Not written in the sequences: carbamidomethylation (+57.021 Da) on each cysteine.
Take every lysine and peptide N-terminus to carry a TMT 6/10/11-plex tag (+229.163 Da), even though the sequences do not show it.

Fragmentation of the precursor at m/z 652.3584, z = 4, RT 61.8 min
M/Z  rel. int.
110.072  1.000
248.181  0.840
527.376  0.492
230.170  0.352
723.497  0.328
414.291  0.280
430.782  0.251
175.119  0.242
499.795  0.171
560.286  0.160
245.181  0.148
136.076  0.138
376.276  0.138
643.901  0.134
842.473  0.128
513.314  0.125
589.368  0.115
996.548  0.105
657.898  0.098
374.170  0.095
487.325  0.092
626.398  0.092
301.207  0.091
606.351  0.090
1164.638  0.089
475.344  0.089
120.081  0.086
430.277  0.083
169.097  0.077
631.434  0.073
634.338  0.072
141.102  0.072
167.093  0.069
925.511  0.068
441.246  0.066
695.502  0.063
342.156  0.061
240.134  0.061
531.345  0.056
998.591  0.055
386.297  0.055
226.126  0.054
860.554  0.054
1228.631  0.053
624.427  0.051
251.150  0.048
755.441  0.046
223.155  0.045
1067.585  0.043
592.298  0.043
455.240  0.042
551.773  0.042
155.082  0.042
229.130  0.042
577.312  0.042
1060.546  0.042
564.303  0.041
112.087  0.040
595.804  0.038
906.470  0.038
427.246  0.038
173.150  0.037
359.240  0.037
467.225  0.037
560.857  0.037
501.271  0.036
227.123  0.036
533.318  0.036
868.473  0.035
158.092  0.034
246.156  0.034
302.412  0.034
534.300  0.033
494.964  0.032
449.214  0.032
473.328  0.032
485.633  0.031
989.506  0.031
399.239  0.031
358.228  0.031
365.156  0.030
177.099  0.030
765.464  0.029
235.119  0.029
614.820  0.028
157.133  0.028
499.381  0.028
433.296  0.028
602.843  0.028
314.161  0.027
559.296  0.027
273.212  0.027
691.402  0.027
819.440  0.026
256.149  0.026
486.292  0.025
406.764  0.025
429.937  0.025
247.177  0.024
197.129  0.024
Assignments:
Imm-H 110.072
Imm-R-NH3 112.087
Imm-F 120.081
internal PA-CO 141.102
y1-NH3 158.092
internal PA 169.097
y1 175.119
internal PV 197.129
internal HL-CO 223.155
y2-NH3 229.130
intact tag 230.170
internal HP 235.119
internal PAA 240.134
y2 246.156
internal HL 251.150
a1 273.212
b1 301.207
internal FGH 342.156
y3 359.240
a2 386.297
b2 414.291
y4 430.277
b6++ 430.782
internal HLFG 455.240
b7++ 487.325
b12+++ 494.964
a3 499.381
y5-CH4SO 513.314
b3 527.376
y5-NH3 560.286
b8++ 560.857
y5 577.312
b9++ 589.368
b4 624.427
y6-CH4SO 626.398
b10++ 657.898
a5 695.502
b5 723.497
y7-CH4SO 755.441
y7 819.440
y8-CH4SO 842.473
b6 860.554
y8 906.470
y9-CH4SO 989.506
y10-CH4SO 1060.546
y12-CH4SO 1228.631
Best match: AIIPVHLFGHPAAM[Oxidation]SEIM[Oxidation]AIAR, probability 99%
Modified residues: oxidation on M14 and oxidation on M18
Molecular formula: C115[13C]4H193N30[15N]O30S2
Source protein: Pleiotropic regulatory protein-like (Synpcc7942_0071, Q31S66)

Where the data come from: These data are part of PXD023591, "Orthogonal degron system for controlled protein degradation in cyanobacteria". Biological source: Synechococcus elongatus PCC 7942 = FACHB-805. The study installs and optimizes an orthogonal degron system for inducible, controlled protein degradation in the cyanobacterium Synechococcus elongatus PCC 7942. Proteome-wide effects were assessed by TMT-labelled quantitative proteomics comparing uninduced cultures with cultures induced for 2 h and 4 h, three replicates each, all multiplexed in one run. Proteolytic enzyme: trypsin.